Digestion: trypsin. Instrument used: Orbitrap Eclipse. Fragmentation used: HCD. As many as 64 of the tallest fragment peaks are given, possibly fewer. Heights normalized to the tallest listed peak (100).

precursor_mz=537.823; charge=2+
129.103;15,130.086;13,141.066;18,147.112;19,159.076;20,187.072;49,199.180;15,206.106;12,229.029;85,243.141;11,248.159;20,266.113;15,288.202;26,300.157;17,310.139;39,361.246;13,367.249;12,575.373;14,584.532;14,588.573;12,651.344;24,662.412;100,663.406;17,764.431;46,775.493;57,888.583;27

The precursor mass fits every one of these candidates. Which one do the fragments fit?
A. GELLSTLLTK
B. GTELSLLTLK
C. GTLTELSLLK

Best fit: A
Matched fragment ions of the b and y series: 9 for A, 3 for B and 2 for C.

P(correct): 0.99
Interpreted peaks:
662.412  y6
775.493  y7
187.072  b2
888.583  y8
248.159  y2
159.076  a2
147.112  y1
300.157  b3
129.103  y1-H2O
575.373  y5
361.246  y3
130.086  y1-NH3